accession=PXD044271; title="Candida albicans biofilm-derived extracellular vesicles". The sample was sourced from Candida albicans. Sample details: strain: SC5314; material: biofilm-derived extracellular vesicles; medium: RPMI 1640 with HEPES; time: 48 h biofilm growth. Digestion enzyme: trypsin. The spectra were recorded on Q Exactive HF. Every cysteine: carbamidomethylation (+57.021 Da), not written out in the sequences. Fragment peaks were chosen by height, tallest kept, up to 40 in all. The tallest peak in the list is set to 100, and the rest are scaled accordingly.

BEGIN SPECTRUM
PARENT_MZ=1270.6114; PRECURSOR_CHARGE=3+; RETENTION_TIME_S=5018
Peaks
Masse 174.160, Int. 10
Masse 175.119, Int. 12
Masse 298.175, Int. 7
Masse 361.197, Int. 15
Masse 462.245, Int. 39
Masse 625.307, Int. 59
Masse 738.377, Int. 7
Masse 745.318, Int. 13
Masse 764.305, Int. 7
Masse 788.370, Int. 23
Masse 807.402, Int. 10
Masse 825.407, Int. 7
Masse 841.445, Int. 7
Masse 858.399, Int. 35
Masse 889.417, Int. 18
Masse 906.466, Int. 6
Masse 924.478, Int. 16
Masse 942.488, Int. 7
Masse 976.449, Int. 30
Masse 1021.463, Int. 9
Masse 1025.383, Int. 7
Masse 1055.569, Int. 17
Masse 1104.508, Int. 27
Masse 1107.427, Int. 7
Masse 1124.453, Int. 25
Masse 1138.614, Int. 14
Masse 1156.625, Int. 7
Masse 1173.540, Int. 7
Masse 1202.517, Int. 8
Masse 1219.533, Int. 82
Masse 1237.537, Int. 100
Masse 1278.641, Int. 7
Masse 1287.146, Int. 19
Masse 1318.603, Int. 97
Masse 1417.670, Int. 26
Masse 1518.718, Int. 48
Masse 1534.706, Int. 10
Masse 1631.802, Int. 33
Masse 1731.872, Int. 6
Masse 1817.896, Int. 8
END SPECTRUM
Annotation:
mz,ion
1237.537,b11
1318.603,y10
1219.533,y9
625.307,y4
1518.718,y12
462.245,y3
1631.802,y13
976.449,y7
1104.508,y8
1417.670,y11
1124.453,b10
788.370,y5
1287.146,y24++
889.417,y6
361.197,y2
175.119,y1
1534.706,b14
807.402,y13-H2O++
1817.896,y15
1202.517,y9-NH3
1025.383,b9
764.305,b7
1107.427,b10-NH3
1278.641,y24-NH3++
1173.540,b11-CH4SO
298.175,int PTV
Match: TDYPGTENM[+15.9949]VIPTVVGGGSTSVITVVDQSTYYTWR 0.98
PTMs: oxidation on M9 | Molecular formula: C168H257N41O58S | Theoretical neutral mass: 3808.8142 Da | Error: -0.5 ppm | Explained intensity: 82% | Cleavages seen: 19 of 34 | Taxon: Candida albicans | Observed mass: 3808.812 Da | Stretches of unproven order: T1-E7, N8-M9, P12-V14, V15-T20, S21-V22